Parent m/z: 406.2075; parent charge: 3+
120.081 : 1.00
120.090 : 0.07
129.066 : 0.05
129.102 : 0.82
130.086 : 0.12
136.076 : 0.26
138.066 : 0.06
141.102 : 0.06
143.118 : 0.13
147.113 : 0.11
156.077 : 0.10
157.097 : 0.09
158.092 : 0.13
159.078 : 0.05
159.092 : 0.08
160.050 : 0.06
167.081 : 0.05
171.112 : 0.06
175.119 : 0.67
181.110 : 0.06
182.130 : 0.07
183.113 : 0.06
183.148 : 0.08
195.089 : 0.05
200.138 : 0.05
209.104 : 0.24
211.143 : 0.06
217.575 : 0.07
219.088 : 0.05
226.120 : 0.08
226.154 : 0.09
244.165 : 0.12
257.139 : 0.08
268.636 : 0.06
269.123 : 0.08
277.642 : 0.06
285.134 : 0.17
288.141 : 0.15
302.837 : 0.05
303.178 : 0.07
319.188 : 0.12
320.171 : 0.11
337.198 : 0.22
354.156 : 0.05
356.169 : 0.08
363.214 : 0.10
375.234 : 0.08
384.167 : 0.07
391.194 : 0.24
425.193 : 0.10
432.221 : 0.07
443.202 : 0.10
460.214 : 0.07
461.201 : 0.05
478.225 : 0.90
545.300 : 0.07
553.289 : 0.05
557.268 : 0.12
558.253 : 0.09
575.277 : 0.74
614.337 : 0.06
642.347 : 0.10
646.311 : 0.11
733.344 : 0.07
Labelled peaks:
immonium F	120.081
y1-NH3	158.092
internal SA	159.078
y1	175.119
internal AH-CO	181.110
b2-H2O	182.130
b2-NH3	183.113
b2	200.138
internal AH	209.104
internal HF-CO	257.139
b5-NH3^2	277.642
internal HF	285.134
y5^2	288.141
b3-H2O	319.188
b3-NH3	320.171
b3	337.198
internal AHF	356.169
y3	391.194
internal AHFS	443.202
y4-H2O	460.214
y4-NH3	461.201
y4	478.225
b5-H2O	553.289
y5-H2O	557.268
y5-NH3	558.253
y5	575.277
y6	646.311
y7	733.344
Possible sequences: {"KAHFSAPSSER": "almost certain"}
Molecular formula: C52H81N17O17; Calculated mass: 1215.5996 Da; Explained intensity: 62%; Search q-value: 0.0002; Observed mass: 1215.601 Da

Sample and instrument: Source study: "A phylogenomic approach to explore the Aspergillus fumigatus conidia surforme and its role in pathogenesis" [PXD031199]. The sample: material: conidial surface peptides (trypsin shaving); medium: potato dextrose agar. The peptides result from digestion with trypsin. Measurements were performed with Q Exactive HF as the instrument.